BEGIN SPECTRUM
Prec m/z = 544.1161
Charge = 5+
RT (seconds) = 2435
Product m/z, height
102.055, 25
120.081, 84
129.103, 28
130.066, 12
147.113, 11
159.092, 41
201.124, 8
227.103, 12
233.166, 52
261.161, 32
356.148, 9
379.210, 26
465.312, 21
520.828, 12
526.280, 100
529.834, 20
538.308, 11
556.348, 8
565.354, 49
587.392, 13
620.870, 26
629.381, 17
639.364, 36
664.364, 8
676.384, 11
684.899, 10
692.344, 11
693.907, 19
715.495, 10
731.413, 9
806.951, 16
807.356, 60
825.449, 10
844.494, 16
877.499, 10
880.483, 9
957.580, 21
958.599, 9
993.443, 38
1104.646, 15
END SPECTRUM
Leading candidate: FLIDINKLFPEEQAETLKAAIGKK
Assignment confidence: tentative
Close rivals: FLIDINKLFPEEQAETIKAAIGKK - tentative
The sequence fits with Ile and with Leu.
Explained peaks for the leading candidate:
- 120.081: immonium F
- 233.166: a2
- 565.354: y11(2+)
- 261.161: b2
- 129.103: y1-H2O
- 620.870: y12-NH3(2+)
- 102.055: immonium E
- 957.580: b8
- 465.312: y9(2+)
- 529.834: y10(2+)
- 693.907: y13(2+)
- 629.381: y12(2+)
- 844.494: b7
- 806.951: y15(2+)
- 1104.646: b9
- 587.392: y6
- 227.103: internal-PE
- 520.828: y10-H2O(2+)
- 538.308: y15(3+)
- 147.113: y1
- 684.899: y13-H2O(2+)
- 356.148: internal-PEE
- 880.483: y16(2+)
- 556.348: y11-H2O(2+)

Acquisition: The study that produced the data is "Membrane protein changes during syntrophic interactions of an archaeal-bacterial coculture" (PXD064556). The study's record names Nitratidesulfovibrio vulgaris str. Hildenborough and Methanococcus maripaludis S2. The study examines how membrane proteins change when the methanogenic archaeon Methanococcus maripaludis grows in syntrophic coculture with the bacterium Desulfovibrio vulgaris. Monocultures of each partner and cocultures were grown anaerobically in CCMA medium to stationary phase, in 5 biological replicates each, and analysed by label-free proteomics. Sample details: material: whole cells; medium: CCMA medium, anaerobic, 37 °C; time: stationary phase. Proteins were subjected to digestion with trypsin. The spectra come from Orbitrap Exploris 480, and fragmentation was by HCD.